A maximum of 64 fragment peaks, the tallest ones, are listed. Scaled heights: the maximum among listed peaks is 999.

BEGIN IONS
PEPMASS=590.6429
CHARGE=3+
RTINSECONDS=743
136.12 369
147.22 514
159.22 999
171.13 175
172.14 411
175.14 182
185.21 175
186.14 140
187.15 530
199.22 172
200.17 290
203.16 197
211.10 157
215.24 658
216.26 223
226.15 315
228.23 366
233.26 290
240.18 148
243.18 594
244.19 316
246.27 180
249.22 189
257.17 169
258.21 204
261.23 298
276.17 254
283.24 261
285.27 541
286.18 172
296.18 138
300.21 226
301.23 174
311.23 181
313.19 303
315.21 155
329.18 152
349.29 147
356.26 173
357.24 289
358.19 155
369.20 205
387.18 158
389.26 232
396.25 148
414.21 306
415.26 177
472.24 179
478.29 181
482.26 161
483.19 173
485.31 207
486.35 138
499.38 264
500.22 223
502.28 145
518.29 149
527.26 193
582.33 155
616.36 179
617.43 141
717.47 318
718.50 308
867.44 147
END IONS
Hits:
- LENGIVQNGQTNQQVK (confident, 99%)
PTMs: none
Precursor error: +0.1 ppm
Source protein: Glutamic acid-rich protein-like (LOC113218556, A0A7M7MK91)
Species: Apis mellifera
Measured neutral mass: 1768.907 Da
Annotation: y1 147.22, a2 215.24, y2-18 228.23, b2 243.18, y2 246.27, y3-18 356.26, b3 357.24, b4-18 396.25, b4 414.21, y4-17 485.31, a5 499.38, y4 502.28, b5 or b10^2 527.26, y5 616.36, y6 717.47

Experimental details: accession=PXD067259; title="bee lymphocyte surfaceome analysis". The origin of the sample is Apis mellifera. Sample conditions: material: hemocytes; extract: cell-surface tryptic shaving peptides. The digest was prepared with trypsin. The instrument in this experiment was Orbitrap Exploris 240; ions were fragmented by HCD. Low-resolution MS/MS; allow 0.5 m/z on fragment masses.